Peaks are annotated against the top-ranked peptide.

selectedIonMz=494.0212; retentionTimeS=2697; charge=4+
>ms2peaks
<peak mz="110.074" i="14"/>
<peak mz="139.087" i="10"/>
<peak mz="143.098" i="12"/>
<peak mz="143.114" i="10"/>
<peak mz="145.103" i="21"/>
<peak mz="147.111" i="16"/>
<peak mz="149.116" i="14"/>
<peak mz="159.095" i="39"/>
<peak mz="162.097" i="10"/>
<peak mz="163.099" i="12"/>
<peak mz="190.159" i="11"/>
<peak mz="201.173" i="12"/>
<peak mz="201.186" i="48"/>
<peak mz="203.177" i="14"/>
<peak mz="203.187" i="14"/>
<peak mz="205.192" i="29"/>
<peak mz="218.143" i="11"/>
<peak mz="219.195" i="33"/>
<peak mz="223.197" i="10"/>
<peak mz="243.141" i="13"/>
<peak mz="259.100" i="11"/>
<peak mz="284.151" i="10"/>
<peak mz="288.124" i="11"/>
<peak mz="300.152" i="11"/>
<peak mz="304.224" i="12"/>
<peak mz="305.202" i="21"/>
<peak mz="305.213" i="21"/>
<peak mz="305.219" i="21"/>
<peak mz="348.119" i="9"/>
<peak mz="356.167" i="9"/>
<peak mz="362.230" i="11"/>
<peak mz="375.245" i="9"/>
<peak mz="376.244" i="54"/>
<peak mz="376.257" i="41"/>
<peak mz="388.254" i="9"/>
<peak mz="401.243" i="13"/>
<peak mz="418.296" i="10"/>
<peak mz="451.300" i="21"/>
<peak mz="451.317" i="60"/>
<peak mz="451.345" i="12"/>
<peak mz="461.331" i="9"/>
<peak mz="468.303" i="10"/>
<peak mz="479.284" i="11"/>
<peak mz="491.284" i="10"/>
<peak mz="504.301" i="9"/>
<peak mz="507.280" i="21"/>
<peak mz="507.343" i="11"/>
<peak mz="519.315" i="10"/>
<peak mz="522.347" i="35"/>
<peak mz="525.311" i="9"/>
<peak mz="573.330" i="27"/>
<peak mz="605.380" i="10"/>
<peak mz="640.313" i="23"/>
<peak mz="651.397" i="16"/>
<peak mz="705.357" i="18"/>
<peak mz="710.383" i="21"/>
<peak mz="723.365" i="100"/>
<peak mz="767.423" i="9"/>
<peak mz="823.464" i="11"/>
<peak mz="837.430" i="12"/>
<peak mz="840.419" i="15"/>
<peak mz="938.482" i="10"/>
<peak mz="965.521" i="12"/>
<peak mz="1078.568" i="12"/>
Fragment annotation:
tag ion	305.21
internal MTD	348.12
b1	376.24
y1	451.32
b2	507.28
y2	522.35
y3	651.40
b4-H2O	705.36
b4	723.37
b7	1078.57
Interpretation: [iTRAQ8plex]-AMTDLQNMLEAK[iTRAQ8plex] [very strong]
Calculated mass: 1972.0583 Da
Mass error: -1.3 ppm
Intensity explained: 30%
Organism: Felis catus
Order taken from the database: T3-D4, L5-N7, M8-L9

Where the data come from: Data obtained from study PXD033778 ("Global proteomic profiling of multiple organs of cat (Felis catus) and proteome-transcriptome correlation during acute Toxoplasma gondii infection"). The sample analysed here came from Felis catus. Sample conditions: time: 7 days post-infection. Protease used: trypsin. Acquisition instrument: TripleTOF 5600.